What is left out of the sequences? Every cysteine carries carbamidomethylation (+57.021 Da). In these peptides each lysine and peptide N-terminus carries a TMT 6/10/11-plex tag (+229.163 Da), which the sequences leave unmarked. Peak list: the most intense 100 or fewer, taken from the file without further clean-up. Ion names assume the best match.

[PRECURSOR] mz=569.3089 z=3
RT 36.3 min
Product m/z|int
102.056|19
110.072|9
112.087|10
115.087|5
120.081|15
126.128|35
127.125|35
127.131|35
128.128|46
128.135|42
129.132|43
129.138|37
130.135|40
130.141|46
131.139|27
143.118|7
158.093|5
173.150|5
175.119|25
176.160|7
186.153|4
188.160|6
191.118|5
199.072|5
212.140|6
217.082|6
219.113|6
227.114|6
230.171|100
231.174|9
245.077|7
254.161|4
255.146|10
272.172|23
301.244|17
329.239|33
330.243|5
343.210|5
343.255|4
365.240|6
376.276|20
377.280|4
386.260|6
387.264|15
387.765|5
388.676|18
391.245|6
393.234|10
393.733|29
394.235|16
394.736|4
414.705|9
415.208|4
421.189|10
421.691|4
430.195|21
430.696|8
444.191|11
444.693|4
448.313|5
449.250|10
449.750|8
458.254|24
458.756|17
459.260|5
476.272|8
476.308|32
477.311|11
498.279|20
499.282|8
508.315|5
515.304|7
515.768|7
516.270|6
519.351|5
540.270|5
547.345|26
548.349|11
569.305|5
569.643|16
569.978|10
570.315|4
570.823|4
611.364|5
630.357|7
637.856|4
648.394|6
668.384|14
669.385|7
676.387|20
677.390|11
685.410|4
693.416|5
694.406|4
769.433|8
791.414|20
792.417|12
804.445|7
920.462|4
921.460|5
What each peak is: 230.171 is tag ion; 130.141 is reporter ion; 128.128 is reporter ion; 129.132 is reporter ion; 128.135 is reporter ion; 130.135 is reporter ion; 129.138 is reporter ion; 127.125 is reporter ion; 126.128 is reporter ion; 127.131 is reporter ion; 329.239 is b1; 476.308 is b2; 393.733 is y7++; 131.139 is reporter ion; 547.345 is b3; 175.119 is y1; 458.254 is y8++; 272.172 is y2; 791.414 is b5; 676.387 is b4; 498.279 is y4-NH3; 102.056 is immonium E; 301.244 is a1; 458.756 is y8++ iso1; 394.235 is y7++ iso1; 120.081 is immonium F; 668.384 is y6-NH3; 792.417 is b5 iso1; 477.311 is b2 iso1; 548.349 is b3 iso1; 677.390 is b4 iso1; 255.146 is y2-NH3; 449.250 is y8-H2O++; 112.087 is immonium R-NH3; 231.174 is tag ion iso1; 449.750 is y8-H2O++ iso1; 769.433 is y7-NH3; 499.282 is y4-NH3 iso1; 245.077 is int. EN(deam); 515.304 is y4; 515.768 is y9++; 669.385 is y6-NH3 iso1; 516.270 is y9++ iso1; 648.394 is a4; 219.113 is int. FA; 217.082 is int. EN(deam)-CO; 330.243 is b1 iso1; 459.260 is y8++ iso2; 191.118 is int. FA-CO; 611.364 is y5-NH3; 519.351 is a3; 448.313 is a2; 158.093 is y1-NH3; 569.305 is precursor+++; 343.210 is y6++; 254.161 is y2-H2O; 920.462 is b6; 685.410 is y6; 394.736 is y7++ iso2
Interpretation: VFAEN(deam)ETGLSRPR
Probability correct: 99%
Other possibilities: n/a
PTMs: deamidation on N5
Molecular formula: C71[13C]4H121N20[15N]O24
Calculated mass: 1704.8998 Da
Precursor mass error: +3.0 ppm
Cleavages seen: 10 of 12
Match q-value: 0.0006

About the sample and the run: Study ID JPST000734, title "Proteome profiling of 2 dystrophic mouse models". The sample comes from Mus musculus. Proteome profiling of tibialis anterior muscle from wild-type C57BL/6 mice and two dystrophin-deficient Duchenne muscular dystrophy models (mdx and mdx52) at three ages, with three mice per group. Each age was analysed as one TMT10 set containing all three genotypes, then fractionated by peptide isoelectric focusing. The sample: strain: C57BL/6 background; material: tibialis anterior muscle; health: mixed: healthy and Duchenne muscular dystrophy models; time: 16 weeks of age; multiplexed genotypes: wild type, mdx, mdx52 (3 mice each); fraction: IEF fraction 57. The digesting enzyme was trypsin. Acquisition details: instrument Q Exactive, fragmentation HCD.